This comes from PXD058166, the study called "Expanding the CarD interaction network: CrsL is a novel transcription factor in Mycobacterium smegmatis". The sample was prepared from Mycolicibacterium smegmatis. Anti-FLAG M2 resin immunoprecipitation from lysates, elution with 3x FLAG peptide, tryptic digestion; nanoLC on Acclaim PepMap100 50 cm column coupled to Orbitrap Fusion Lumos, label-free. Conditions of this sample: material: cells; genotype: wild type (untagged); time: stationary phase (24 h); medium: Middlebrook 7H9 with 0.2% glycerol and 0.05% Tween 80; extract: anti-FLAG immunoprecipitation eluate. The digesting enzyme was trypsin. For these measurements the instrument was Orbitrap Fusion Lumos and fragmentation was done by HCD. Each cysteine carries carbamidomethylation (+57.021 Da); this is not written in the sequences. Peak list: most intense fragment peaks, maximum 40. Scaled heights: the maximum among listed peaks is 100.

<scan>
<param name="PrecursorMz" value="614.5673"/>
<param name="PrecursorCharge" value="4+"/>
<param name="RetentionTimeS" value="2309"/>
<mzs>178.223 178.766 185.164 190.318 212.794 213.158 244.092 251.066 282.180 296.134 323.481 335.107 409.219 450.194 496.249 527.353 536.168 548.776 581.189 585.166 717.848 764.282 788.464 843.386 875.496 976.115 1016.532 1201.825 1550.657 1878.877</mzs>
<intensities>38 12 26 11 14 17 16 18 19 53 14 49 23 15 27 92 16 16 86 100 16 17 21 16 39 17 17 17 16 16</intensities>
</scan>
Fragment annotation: y(5) (527.353); y(7) (788.464); y(8) (875.496); b(3) (296.134); b(4) (409.219); b(5) (496.249); b(13)-NH3++ (717.848); internal-PAI (282.180)
Interpretation: SHAISLNDKELNEESNFPAIVK, 90%
Modifications: none
Chemical formula: C107H171N29O37
Calculated monoisotopic mass: 2454.2391 Da
Error: +0.4 ppm
Intensity explained: 34%
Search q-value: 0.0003
Residues whose order the peaks leave open: S1-A3, L6-E14, N16-F17, P18-K22